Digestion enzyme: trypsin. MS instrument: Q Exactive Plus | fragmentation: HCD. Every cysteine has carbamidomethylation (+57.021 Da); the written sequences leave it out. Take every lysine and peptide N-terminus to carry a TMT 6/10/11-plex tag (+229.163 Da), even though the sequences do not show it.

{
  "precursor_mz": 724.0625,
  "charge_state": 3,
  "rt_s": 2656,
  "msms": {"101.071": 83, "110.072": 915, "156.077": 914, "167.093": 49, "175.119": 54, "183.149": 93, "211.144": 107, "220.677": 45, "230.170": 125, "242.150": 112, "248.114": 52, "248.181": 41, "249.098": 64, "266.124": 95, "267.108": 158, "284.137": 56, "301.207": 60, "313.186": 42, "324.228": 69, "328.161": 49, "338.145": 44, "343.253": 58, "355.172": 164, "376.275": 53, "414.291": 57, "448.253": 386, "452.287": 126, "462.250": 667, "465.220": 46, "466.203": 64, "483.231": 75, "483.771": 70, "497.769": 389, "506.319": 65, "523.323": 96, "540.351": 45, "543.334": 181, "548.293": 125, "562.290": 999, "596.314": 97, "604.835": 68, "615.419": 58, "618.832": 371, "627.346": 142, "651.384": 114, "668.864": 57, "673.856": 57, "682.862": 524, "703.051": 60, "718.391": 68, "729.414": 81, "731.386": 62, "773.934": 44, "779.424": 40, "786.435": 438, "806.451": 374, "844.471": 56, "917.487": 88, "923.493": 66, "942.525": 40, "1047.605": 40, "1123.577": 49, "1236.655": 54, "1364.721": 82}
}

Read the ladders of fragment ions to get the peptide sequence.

Neutral precursor mass: 2169.166 Da, from m/z 724.0625 at charge 3+.

y ladder, starting at 19.018 for water plus a proton, read from the C-terminus:
y1 156.077: +137.059 = H
y2 284.137: +128.060 = Q
y3 355.172: +71.035 = A
y4 483.231: +128.059 = Q
y5 596.314: +113.083 = L/I
y7 806.451: +210.137 = a gap consistent with L/I + P
Between the last y ion and the whole peptide (MH+): 1363.72 = residues not identified by this step

We read the b series from the N-terminus, starting from a proton (1.007):
b1 301.207: +300.200 = A with the terminal +229.16
b2 414.291: +113.084 = L/I
b3 543.334: +129.043 = E
b4 729.414: +186.080 = W
b5 786.435: +57.021 = G
b6 923.493: +137.058 = H
b8 1123.577: +200.084 = a gap consistent with A + E
b9 1236.655: +113.078 = L/I
b10 1364.721: +128.066 = Q

Putting the steps together: ALEWGH(200.084 Da)LQ(210.137 Da)LQAQH. This is not a full sequence. Each L may be isoleucine.

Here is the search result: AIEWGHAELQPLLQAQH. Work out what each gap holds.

AE weighs 200.080, for the gap of 200.084.
PL weighs 210.137, for the gap of 210.137.
The whole peptide comes to 2169.153 Da, against 2169.166 measured.

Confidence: 0.99
Fragment assignments:
* 101.071 = Q immonium
* 110.072 = H immonium
* 156.077 = y1
* 183.149 = internal PL-CO
* 211.144 = internal PL
* 230.170 = whole tag
* 242.150 = internal LQ
* 266.124 = y2-H2O
* 267.108 = y2-NH3
* 284.137 = y2
* 301.207 = b1
* 313.186 = internal LQA
* 324.228 = internal PLL
* 328.161 = internal QAQ
* 338.145 = y3-NH3
* 355.172 = y3
* 414.291 = b2
* 452.287 = internal LQPL
* 462.250 = b6^2
* 465.220 = y4-H2O
* 466.203 = y4-NH3
* 483.231 = y4
* 497.769 = b7^2
* 523.323 = internal PLLQA
* 543.334 = b3
* 562.290 = b8^2
* 596.314 = y5
* 618.832 = b9^2
* 651.384 = internal PLLQAQ
* 673.856 = b10-H2O^2
* 682.862 = b10^2
* 729.414 = b4
* 731.386 = b11^2
* 779.424 = b12-NH3^2
* 786.435 = b5
* 806.451 = y7
* 844.471 = b13^2
* 917.487 = y8-NH3
* 923.493 = b6
* 1123.577 = b8
* 1236.655 = b9
* 1364.721 = b10